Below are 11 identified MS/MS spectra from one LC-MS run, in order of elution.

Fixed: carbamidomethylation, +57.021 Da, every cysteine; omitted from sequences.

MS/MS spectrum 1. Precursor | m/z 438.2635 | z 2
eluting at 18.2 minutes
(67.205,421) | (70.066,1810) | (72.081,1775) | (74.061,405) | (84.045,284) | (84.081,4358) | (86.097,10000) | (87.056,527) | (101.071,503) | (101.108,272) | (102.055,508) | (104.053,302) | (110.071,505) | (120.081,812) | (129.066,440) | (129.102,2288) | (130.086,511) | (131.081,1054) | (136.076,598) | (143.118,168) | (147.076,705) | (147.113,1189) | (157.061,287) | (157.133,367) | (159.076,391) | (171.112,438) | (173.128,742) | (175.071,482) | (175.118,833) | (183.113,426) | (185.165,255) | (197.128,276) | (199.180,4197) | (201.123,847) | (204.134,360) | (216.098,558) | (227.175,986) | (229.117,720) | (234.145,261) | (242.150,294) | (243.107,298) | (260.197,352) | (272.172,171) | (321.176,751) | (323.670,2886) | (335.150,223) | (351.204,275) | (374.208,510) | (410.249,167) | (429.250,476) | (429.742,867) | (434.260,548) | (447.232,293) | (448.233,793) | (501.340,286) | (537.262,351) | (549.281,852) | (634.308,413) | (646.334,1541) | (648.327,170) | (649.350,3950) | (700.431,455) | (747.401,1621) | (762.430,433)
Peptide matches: {"LISQLSSK": 0.99}
Error: +0.1 ppm | Explained intensity: 50% | Cleavages seen: 6 of 7 | Protein: Proline dehydrogenase (NEZAVI_LOCUS4461, A0A9P0E4N5) | Order taken from the database: S3-Q4
Peak annotations:
86.097 immonium L/I
84.081 immonium K-NH3
199.180 a2
649.350 y6
129.102 y1-H2O
147.113 y1
227.175 b2
321.176 y3
434.260 y4
130.086 y1-NH3
101.071 immonium Q
762.430 y7
84.045 immonium Q-NH3
101.108 immonium K
234.145 y2

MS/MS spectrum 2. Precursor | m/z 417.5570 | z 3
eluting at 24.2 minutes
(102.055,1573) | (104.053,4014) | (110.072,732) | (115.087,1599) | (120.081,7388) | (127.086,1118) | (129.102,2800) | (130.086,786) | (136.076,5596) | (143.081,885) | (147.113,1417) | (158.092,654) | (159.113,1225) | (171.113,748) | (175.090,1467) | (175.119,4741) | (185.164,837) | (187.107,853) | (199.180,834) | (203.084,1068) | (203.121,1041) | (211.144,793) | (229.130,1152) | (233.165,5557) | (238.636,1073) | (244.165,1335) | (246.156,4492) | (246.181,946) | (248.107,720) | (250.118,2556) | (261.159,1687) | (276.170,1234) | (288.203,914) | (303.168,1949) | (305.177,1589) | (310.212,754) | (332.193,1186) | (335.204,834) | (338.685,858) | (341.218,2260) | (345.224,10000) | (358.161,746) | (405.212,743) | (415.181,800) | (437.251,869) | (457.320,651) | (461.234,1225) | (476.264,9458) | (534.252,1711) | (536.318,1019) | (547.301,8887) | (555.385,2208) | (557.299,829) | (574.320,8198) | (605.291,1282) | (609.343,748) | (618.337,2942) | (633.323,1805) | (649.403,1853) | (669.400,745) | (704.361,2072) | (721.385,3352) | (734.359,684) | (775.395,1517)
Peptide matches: {"FKEEVAAMVAR": 0.99}
Error: +0.2 ppm | Explained intensity: 52% | Cleavages seen: 9 of 10 | Protein: MICOS complex subunit MIC60 (NEZAVI_LOCUS7204, A0A9P0H8I2) | Order taken from the database: F1-K2
Peak annotations:
345.224 y3
476.264 y4
547.301 y5
120.081 immonium F
175.119 y1
246.156 y2
104.053 immonium M
618.337 y6
704.361 b6
633.323 b5
534.252 b4
115.087 internal-AA-CO
102.055 immonium E
775.395 b7
175.090 internal-AM-CO
276.170 b2
229.130 y2-NH3
238.636 y4^2
203.084 internal-AM
143.081 internal-AA
171.113 internal-VA
358.161 internal-EEV
405.212 b3
158.092 y1-NH3

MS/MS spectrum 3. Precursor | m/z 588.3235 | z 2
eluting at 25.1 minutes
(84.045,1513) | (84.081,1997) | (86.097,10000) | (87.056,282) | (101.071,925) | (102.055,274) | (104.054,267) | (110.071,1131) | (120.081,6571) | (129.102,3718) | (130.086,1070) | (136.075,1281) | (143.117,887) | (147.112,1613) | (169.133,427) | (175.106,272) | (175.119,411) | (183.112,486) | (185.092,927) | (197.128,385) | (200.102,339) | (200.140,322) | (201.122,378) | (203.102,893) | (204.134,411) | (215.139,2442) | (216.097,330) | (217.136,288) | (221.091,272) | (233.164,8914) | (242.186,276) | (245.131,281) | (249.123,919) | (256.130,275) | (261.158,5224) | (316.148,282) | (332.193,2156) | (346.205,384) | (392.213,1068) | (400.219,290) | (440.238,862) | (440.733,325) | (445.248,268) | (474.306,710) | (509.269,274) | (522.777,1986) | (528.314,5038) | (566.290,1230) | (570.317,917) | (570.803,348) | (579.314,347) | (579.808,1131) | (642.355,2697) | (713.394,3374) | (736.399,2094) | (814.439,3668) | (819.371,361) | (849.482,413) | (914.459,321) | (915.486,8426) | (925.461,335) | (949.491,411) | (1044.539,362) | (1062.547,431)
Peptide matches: {"LFTTANPVAGGK": 0.99}
Error: -1.8 ppm | Explained intensity: 76% | Cleavages seen: 10 of 11 | Protein: Prolactin regulatory element-binding protein (NEZAVI_LOCUS455, A0A9P0DZG8) | Order taken from the database: P7-V8
Peak annotations:
86.097 immonium L/I
233.164 a2
915.486 b9
120.081 immonium F
261.158 b2
528.314 y6
129.102 y1-H2O
814.439 y9
713.394 y8
642.355 y7
332.193 y4
84.081 immonium K-NH3
522.777 y11-H2O^2
147.112 y1
579.808 precursor-NH3^2
130.086 y1-NH3
185.092 internal-TT-H2O
249.123 internal-FT
203.102 internal-TT
1062.547 y11
169.133 internal-PV-CO
204.134 y2
197.128 internal-PV
1044.539 y11-H2O
579.314 precursor-H2O^2
87.056 immonium N
175.106 internal-TT-CO
445.248 b4-H2O

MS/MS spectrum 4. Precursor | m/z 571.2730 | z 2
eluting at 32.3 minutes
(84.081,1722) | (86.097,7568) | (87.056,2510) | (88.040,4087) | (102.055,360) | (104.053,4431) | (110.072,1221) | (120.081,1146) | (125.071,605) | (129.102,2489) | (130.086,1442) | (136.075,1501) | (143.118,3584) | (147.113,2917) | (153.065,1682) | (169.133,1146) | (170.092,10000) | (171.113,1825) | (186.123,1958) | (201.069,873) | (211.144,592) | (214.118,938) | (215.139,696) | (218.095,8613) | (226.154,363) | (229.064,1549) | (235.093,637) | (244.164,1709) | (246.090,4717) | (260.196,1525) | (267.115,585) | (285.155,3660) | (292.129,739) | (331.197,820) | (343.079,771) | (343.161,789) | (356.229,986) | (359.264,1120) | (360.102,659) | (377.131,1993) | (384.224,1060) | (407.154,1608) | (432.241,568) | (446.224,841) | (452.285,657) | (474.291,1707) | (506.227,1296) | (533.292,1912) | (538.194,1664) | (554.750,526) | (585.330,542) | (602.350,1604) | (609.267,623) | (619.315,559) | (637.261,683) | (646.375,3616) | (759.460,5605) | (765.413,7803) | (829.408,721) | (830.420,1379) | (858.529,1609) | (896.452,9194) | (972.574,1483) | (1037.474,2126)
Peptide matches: {"NMMYQDVLK": 0.99}
Error: +0.6 ppm | Explained intensity: 55% | Cleavages seen: 7 of 8 | Protein: Apolipophorin (NEZAVI_LOCUS2652, A0A9P0E3J0) | Order taken from the database: N1-M2
Peak annotations:
896.452 y7
218.095 a2
765.413 y6
86.097 immonium L/I
246.090 b2
104.053 immonium M
88.040 immonium D
147.113 y1
87.056 a1
129.102 y1-H2O
377.131 b3
84.081 immonium K-NH3
474.291 y4
538.194 internal-MYQD
407.154 internal-YQD
602.350 y5
229.064 b2-NH3
260.196 y2
136.075 immonium Y
130.086 y1-NH3
506.227 internal-YQDV
359.264 y3
343.161 internal-QDV
292.129 internal-YQ
360.102 b3-NH3
Probably mixed in: GLNVLITTSPK (2+, m/z 571.84): b2 171.113, y2 244.164, b3 285.155, y3 331.197, b4 384.224, y4 432.241, y5 533.292, y6 646.375, y7 759.460, y8 858.529, y9 972.574

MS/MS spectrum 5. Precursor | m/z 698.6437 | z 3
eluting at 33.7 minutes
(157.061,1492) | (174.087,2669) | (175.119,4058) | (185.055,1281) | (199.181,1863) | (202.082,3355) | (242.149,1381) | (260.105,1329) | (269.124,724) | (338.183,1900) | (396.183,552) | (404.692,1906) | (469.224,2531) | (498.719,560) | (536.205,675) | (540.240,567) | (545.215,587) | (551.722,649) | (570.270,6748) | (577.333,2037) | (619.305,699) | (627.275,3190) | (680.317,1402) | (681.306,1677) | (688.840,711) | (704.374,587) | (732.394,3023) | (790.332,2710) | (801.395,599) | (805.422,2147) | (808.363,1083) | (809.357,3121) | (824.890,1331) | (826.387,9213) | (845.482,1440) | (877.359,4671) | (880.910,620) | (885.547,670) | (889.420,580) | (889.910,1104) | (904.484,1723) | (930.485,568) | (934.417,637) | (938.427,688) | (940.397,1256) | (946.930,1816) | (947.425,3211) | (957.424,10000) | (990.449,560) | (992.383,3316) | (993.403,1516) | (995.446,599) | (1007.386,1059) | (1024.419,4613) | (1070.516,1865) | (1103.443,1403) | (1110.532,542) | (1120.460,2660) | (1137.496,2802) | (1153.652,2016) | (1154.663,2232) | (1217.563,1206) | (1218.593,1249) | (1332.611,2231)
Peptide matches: {"NSDESTKDFIMQQTMYR": 0.99}
Error: -4.8 ppm | Explained intensity: 66% | Cleavages seen: 13 of 16 | Protein: lactoylglutathione lyase (NEZAVI_LOCUS6041, A0A9P0H5N3) | Order taken from the database: S5-K7
Peak annotations:
957.424 y7
826.387 y6
570.270 y4
877.359 b8
1024.419 b9
175.119 y1
202.082 b2
947.425 y15^2 isotope
809.357 y6-NH3
1137.496 b10
174.087 a2
1120.460 b10-NH3
469.224 y3
1332.611 y10
404.692 y6-H2O^2
338.183 y2
1070.516 y8
946.930 y15^2
681.306 y5-NH3
680.317 y5-H2O
824.890 y13^2
260.105 internal-MQ
185.055 b2-NH3
940.397 y7-NH3
1217.563 y9
808.363 y6-H2O
1007.386 b9-NH3
938.427 y15-NH3^2
880.910 y14-NH3^2
889.420 y14^2
990.449 y16^2
Probably mixed in: LLKDDFLQQNSYSSYDR (3+, m/z 698.00): y4 540.240, y5 627.275, b6 732.394, y6 790.332, b7 845.482

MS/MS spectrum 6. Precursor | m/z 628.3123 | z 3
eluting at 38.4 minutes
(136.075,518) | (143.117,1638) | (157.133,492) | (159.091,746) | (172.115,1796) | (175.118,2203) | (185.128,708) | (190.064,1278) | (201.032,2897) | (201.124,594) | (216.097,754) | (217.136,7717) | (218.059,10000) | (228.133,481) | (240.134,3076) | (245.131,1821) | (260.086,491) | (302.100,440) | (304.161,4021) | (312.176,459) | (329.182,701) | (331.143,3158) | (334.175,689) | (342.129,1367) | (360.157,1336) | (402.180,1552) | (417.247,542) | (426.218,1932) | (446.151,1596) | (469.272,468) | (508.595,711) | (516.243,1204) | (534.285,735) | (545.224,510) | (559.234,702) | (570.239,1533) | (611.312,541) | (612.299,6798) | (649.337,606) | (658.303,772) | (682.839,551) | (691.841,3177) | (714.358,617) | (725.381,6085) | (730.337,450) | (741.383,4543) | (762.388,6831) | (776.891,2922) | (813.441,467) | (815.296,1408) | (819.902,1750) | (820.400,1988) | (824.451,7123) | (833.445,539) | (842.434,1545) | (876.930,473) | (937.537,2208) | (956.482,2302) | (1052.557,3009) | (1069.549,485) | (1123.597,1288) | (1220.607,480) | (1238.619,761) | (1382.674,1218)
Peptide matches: {"GCIAVGSDADIVIWNHR": 0.99}
Error: -0.3 ppm | Explained intensity: 53% | Cleavages seen: 14 of 16 | Protein: dihydropyrimidinase (NEZAVI_LOCUS3907, A0A9P0EAR1) | Order taken from the database: G1-C2, G6-S7
Peak annotations:
218.059 b2
824.451 y6
612.299 y4
725.381 y5
741.383 y13^2
691.841 y12^2
331.143 b3
1052.557 y8
776.891 y14^2
937.537 y7
175.118 y1
426.218 y3
402.180 b4
1123.597 y9
190.064 a2
1382.674 y12
1238.619 y10
159.091 immonium W
185.128 internal-IA
682.839 y12-H2O^2
833.445 y15^2
157.133 internal-IA-CO
260.086 internal-GSD
228.133 internal-AVG
1220.607 y10-H2O
469.272 y7^2
312.176 y2
302.100 internal-DAD

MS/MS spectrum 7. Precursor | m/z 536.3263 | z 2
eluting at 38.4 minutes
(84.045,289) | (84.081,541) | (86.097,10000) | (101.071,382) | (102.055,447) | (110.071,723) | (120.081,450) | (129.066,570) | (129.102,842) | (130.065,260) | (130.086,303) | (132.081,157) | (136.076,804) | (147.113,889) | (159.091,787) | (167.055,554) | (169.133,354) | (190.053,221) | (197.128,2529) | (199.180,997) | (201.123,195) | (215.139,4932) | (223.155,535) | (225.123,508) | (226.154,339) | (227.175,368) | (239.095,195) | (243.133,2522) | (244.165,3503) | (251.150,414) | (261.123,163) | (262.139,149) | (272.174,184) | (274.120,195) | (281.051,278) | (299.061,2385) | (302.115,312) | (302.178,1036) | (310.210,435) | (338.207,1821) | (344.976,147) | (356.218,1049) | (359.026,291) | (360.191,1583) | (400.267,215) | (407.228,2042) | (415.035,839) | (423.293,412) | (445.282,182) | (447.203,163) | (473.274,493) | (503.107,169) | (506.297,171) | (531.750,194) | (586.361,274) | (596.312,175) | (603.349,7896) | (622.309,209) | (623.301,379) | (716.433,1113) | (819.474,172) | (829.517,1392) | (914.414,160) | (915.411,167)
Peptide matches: {"EILIPVYPK": 0.99}
Error: +0.4 ppm | Explained intensity: 80% | Cleavages seen: 7 of 8 | Protein: ATP-citrate synthase (NEZAVI_LOCUS9410, A0A9P0HD35) | Order taken from the database: E1-I2
Peak annotations:
86.097 immonium L/I
603.349 y5
215.139 a2
244.165 y2
197.128 internal-PV
243.133 b2
407.228 y3
338.207 b3-H2O
360.191 internal-PVY
829.517 y7
716.433 y6
356.218 b3
302.178 y5^2
199.180 internal-IL-CO
147.113 y1
129.102 y1-H2O
136.076 immonium Y
84.081 immonium K-NH3
225.123 b2-H2O
473.274 internal-IPVY
102.055 a1
310.210 internal-IPV
423.293 internal-LIPV
227.175 internal-IL
169.133 internal-PV-CO
226.154 y2-H2O
130.086 y1-NH3
84.045 immonium E-H2O
506.297 y4
261.123 internal-YP

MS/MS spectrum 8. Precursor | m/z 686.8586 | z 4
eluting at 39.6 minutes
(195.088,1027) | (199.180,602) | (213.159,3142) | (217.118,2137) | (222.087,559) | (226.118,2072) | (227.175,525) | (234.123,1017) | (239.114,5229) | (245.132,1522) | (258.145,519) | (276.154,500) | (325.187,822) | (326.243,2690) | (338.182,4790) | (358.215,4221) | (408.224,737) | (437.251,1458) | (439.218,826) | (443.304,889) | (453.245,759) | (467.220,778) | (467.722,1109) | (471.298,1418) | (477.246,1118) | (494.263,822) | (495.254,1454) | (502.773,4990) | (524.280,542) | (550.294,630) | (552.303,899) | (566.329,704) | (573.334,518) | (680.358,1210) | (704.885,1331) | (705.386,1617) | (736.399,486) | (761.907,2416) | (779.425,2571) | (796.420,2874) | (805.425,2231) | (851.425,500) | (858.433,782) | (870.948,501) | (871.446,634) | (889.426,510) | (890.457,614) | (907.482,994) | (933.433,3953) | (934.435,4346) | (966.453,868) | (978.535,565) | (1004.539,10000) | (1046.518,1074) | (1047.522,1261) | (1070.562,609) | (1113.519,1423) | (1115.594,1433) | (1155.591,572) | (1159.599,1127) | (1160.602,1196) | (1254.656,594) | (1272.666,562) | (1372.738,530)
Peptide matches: {"THVVSLNNLHPPVNSMPQVQLYEK": 0.99}
Error: -2.3 ppm | Explained intensity: 56% | Cleavages seen: 16 of 23 | Order taken from the database: T1-H2, L6-L9, P11-V13, E23-K24
Peak annotations:
1004.539 y8
239.114 b2
502.773 y8^2
338.182 b3
796.420 b15-H2O^2
779.425 y6
761.907 b14^2
805.425 b15^2
226.118 internal-PQ
705.386 b13^2 isotope
437.251 b4
495.254 internal-PPVNS
1115.594 b10
704.885 b13^2
680.358 y5
907.482 y7
552.303 y4
439.218 y3
325.187 internal-PQV
494.263 y8-NH3^2
453.245 internal-PQVQ
408.224 internal-PPVN
566.329 internal-PQVQL
871.446 b16^2 isotope
890.457 y7-NH3
978.535 b9
524.280 b5
258.145 y2-H2O
870.948 b16^2
276.154 y2

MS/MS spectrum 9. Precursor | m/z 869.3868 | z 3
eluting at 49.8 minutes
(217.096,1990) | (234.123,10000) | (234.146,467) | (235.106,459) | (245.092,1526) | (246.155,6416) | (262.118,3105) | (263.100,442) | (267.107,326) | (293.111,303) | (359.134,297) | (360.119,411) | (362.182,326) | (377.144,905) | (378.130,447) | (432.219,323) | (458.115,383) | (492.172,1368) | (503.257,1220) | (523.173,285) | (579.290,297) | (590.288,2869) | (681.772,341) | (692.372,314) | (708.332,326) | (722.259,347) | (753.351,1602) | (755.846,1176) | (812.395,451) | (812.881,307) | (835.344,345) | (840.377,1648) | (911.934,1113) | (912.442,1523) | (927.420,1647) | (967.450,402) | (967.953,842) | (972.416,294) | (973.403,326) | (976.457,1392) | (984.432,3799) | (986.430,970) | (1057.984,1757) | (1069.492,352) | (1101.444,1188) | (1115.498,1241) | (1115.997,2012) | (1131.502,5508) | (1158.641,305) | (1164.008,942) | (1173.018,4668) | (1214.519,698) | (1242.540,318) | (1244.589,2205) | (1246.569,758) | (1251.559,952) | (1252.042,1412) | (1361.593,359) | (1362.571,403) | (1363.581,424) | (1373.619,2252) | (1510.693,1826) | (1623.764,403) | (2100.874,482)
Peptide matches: {"NFDDYEAQLHEIFGSSYSAADAR": 0.99}
Error: +1.1 ppm | Explained intensity: 84% | Cleavages seen: 19 of 22 | Protein: cAMP-dependent protein kinase type II regulatory subunit (NEZAVI_LOCUS3738, A0A9P0EDM2) | Order taken from the database: A7-Q8, A20-D21, A22-R23
Peak annotations:
234.123 a2
246.155 y2
1131.502 y11
1173.018 y21^2
984.432 y10
262.118 b2
590.288 y6
1373.619 y13
1244.589 y12
1115.997 y20^2 isotope
1510.693 y14
1057.984 y19^2
840.377 y8
927.420 y9
753.351 y7
245.092 b2-NH3
912.442 y17^2 isotope
976.457 y18^2
492.172 b4
1115.498 y20^2
503.257 y5
755.846 y14^2
911.934 y17^2
1164.008 y21-H2O^2
377.144 b3
967.953 y18-NH3^2
1246.569 y22^2
235.106 internal-FD-CO
812.395 y15^2
378.130 internal-FDD
263.100 internal-FD
1363.581 b11 isotope
360.119 b3-NH3
1623.764 y15
1362.571 b11
967.450 y18-H2O^2
681.772 b11^2
267.107 internal-HE
432.219 y4
293.111 internal-YE
359.134 b3-H2O

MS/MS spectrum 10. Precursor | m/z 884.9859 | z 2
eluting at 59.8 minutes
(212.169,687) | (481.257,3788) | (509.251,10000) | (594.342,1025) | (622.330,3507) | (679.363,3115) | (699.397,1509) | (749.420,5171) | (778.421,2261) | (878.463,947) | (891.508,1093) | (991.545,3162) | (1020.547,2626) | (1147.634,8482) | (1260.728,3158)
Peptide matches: {"[-17.0265]-QLFHLGVIEPFSGTLK": 0.90}
Error: +0.7 ppm | Explained intensity: 99% | Cleavages seen: 7 of 15 | Protein: RNA helicase (NEZAVI_LOCUS13975, A0A9P0HPN9) | Order taken from the database: Q1-F3, P10-K16
Peak annotations:
509.251 b4
1147.634 y11
749.420 y7
481.257 a4
622.330 b5
991.545 y9
1260.728 y12
679.363 b6
1020.547 b9
778.421 b7
699.397 y13^2
891.508 b8
594.342 a5
878.463 y8

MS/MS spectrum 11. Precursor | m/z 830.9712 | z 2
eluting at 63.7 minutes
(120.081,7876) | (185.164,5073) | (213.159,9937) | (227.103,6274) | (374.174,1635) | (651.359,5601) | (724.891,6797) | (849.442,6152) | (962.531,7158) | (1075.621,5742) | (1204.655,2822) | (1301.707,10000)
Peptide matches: {"LVFPEILDLNNFVK": 0.90}
Error: +2.6 ppm | Explained intensity: 98% | Cleavages seen: 6 of 13 | Protein: Ubiquitin carboxyl-terminal hydrolase 47 (NEZAVI_LOCUS720, A0A9P0DWI5) | Order taken from the database: L1-V2, D8-K14
Peak annotations:
1301.707 y11
213.159 b2
120.081 immonium F
962.531 y8
724.891 y12^2
227.103 internal-PE
849.442 y7
1075.621 y9
651.359 y11^2
185.164 a2
1204.655 y10

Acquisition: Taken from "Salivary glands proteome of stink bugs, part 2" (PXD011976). Species: Nezara viridula. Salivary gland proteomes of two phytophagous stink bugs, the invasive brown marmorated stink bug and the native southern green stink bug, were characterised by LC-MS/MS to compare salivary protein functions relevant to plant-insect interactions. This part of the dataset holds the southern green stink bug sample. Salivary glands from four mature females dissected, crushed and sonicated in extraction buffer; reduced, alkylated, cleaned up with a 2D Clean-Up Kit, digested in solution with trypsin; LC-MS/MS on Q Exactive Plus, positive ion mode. The sample was digested using trypsin. The instrument in this experiment was Q Exactive Plus.